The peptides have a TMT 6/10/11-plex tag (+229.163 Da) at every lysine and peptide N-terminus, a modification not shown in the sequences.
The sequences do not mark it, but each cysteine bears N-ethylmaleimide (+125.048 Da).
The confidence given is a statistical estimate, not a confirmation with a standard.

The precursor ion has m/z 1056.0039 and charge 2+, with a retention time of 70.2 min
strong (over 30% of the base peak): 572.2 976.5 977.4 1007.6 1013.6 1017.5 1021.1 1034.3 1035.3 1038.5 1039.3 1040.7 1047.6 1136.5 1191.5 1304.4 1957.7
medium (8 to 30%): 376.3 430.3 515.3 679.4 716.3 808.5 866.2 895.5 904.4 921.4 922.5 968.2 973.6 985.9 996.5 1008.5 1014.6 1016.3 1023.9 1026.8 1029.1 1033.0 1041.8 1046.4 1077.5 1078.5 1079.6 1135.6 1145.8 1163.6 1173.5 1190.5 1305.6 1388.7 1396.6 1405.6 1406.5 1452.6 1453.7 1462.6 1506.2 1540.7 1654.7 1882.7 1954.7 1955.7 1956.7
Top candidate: CGGSGMETINTGPFVMR [99%]
Modified residues: only the fixed ones
Molecular formula: C86[13C]4H144N23[15N]O28S3
Mass error: +4.0 ppm
Share of listed intensity explained: 31%
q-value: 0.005
Organism: Mus musculus
Cleavage: one end was not made by the enzyme
Peak identities: 430.3 a1+, 515.3 b2+, 572.2 b3+, 716.3 b5+, 904.4 y8-NH3+, 921.4 y8+, 976.5 b7+, 977.4 b7+ 13C, 1034.3 y9+, 1035.3 y9+ 13C, 1077.5 b8+, 1135.6 y10+, 1190.5 b9+, 1304.4 b10+, 1305.6 b10+ 13C, 1388.7 b11-NH3+, 1405.6 b11+, 1406.5 b11+ 13C, 1452.6 y13+, 1462.6 b12+

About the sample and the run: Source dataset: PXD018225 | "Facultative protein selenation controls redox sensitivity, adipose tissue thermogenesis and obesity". Material from Mus musculus was analysed. The protease here was trypsin. MS/MS on LTQ Orbitrap Velos, fragmentation by CID. Fragments were measured at unit resolution, so match them within 0.5 m/z.